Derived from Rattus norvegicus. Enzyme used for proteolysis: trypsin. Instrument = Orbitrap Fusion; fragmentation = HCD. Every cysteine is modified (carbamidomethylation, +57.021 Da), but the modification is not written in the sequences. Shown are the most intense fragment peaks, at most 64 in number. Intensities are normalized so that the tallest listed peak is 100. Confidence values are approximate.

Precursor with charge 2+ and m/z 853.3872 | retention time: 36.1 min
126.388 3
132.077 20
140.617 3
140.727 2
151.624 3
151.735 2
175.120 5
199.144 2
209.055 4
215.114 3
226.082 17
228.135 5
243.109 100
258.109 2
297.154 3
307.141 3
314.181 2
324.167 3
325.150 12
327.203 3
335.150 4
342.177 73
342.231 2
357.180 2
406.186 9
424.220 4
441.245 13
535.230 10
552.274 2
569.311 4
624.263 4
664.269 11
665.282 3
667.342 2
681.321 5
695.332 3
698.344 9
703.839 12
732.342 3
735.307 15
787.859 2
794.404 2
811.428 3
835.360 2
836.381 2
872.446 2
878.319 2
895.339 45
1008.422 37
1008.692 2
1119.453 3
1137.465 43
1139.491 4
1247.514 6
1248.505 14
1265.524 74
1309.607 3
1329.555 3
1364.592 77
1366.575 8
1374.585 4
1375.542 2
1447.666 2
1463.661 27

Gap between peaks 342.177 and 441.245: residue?
With a residue mass of 99.068, valine (V) matches the gap of 99.068.

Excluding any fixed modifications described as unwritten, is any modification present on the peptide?
The answer is no.

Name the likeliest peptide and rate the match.
#1 NQVVQEICAEEACR (99%)

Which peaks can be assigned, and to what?
175.12 y1; 199.14 int. VV; 215.11 a2; 226.08 b2-NH3; 228.14 int. QV; 243.11 b2; 258.11 int. QE; 314.18 a3; 324.17 b3-H2O; 325.15 b3-NH3; 327.20 int. QVV; 335.15 y2; 342.18 b3; 406.19 y3; 424.22 b4-NH3; 441.25 b4; 535.23 y4; 552.27 b5-NH3; 624.26 y10-H2O++; 664.27 y5; 681.32 b6-NH3; 698.34 b6; 735.31 y6; 794.40 b7-NH3; 811.43 b7; 878.32 y7-NH3; 895.34 y7; 1008.42 y8; 1119.45 y9-H2O; 1137.47 y9; 1247.51 y10-H2O; 1248.51 y10-NH3; 1265.52 y10; 1364.59 y11; 1463.66 y12

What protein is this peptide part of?
Collagen type VI alpha 6 chain (Col6a6, D3ZL10), residues 603 to 616 (shared; other genes: 1).

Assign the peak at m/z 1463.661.
m/z 1463.661 is y12: the last 12 residues (VVQEICAEEACR), charge 1+.

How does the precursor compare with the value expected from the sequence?
By calculation the m/z is 853.3853, which means an error of +2.3 ppm.

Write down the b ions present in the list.
b2, b3, b4, b6 and b7.